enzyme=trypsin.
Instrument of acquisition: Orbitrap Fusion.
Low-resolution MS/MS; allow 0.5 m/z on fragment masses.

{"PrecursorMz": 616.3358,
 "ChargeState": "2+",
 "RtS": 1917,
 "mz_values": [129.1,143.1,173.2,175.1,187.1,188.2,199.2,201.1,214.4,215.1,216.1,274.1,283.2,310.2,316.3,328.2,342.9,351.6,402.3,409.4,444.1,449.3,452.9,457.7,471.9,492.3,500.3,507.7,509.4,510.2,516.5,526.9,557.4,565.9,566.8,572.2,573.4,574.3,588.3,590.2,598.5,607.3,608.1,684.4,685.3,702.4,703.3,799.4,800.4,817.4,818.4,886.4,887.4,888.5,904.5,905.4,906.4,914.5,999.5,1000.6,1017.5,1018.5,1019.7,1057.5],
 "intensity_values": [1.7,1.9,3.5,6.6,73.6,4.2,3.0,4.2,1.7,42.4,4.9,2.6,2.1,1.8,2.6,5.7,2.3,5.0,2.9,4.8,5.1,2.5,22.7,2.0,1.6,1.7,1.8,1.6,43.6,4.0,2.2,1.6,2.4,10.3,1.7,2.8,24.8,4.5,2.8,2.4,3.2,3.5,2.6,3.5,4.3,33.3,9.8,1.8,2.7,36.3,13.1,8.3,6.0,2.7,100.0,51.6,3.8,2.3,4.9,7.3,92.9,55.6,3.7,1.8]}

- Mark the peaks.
  - y1, 175.1
- a2, 187.1
- b2, 215.1
- y3, 402.3
- b4, 444.1
- y8 2+, 509.4
- y9 2+, 565.9
- b5, 573.4
- b5 13C, 574.3
- precursor-H2O 2+, 607.3
- b6-H2O, 684.4
- b6-NH3, 685.3
- b6, 702.4
- b6 13C, 703.3
- y8-H2O, 999.5
- y8-NH3, 1000.6
- y8, 1017.5
- y8 13C, 1018.5
- b9, 1057.5

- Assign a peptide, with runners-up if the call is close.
  1. TIQTEEKNIR | 99%